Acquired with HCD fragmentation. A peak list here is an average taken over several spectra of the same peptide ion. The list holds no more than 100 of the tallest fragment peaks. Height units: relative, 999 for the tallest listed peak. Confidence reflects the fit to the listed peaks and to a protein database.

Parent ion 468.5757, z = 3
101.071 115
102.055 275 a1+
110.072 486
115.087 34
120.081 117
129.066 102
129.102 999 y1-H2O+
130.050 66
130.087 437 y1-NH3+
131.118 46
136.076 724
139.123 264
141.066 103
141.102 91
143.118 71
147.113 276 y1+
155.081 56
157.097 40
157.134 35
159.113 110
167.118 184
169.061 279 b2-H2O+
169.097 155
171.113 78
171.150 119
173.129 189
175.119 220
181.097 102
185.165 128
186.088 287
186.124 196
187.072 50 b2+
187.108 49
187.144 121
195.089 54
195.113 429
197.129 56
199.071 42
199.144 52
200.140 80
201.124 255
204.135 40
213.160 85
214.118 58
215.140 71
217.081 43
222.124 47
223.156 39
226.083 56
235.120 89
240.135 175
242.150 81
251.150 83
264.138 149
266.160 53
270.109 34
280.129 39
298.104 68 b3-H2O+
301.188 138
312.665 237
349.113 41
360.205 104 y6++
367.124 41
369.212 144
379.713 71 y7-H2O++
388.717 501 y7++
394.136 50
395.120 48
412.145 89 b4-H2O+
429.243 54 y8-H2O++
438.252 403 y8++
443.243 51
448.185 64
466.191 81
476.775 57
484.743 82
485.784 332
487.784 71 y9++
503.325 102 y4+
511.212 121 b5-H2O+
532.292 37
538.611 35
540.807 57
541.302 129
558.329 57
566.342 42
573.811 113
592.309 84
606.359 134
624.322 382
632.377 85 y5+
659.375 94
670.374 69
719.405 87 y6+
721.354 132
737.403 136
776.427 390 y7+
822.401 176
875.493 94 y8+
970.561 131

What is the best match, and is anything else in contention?
* EGENVVGSETRVK - near certain

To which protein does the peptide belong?
Protein RecA (recA, P0A7G6), residues 234 to 246.